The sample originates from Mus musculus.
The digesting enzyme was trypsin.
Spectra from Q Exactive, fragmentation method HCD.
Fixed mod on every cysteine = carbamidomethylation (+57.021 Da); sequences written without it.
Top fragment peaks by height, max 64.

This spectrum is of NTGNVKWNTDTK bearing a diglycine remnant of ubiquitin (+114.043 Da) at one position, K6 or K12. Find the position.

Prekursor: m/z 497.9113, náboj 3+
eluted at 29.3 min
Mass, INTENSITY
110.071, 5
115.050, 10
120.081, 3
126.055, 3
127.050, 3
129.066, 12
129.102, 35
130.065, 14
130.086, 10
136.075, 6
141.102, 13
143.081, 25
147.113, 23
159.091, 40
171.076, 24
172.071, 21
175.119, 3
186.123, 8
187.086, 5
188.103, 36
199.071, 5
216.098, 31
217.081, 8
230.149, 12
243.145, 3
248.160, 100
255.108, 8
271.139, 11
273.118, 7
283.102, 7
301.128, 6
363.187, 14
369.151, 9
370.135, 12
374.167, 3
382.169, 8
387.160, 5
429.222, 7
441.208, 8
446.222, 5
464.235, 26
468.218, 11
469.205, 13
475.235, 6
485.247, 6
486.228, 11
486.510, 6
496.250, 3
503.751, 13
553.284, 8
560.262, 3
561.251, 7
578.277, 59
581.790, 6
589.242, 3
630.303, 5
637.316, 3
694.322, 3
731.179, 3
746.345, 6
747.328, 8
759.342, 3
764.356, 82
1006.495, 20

The modification resides on K6; written in full, NTGNVK[+114.0429]WNTDTK. Checked against y2 at 248.160, y4 at 464.235 and y6 at 764.356: K6 fits, no fit for K12.

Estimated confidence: 99%
Ions assigned:
- y2, 248.160
- y6, 764.356
- y5, 578.277
- immonium W, 159.091
- a2, 188.103
- y1-H2O, 129.102
- b2, 216.098
- y4, 464.235
- y1, 147.113
- internal GN, 172.071
- y7, 1006.495
- y3, 363.187
- b5-NH3, 469.205
- y7(2+), 503.751
- y2-H2O, 230.149
- b4-NH3, 370.135
- b5, 486.228
- internal GNV, 271.139
- b5-H2O, 468.218
- y1-NH3, 130.086
- b4-H2O, 369.151
- y8(2+), 553.284
- b3-H2O, 255.108
- y6-NH3, 747.328
- internal TD, 217.081
- internal K[+114.0429]W, 429.222
- y5-NH3, 561.251
- b3, 273.118
- y6-H2O, 746.345
- internal WN, 301.128
- b4, 387.160
- b2-NH3, 199.071
- y4-H2O, 446.222
- y10-NH3(2+), 630.303
- y5-H2O, 560.262
- y6-NH3(2+), 374.167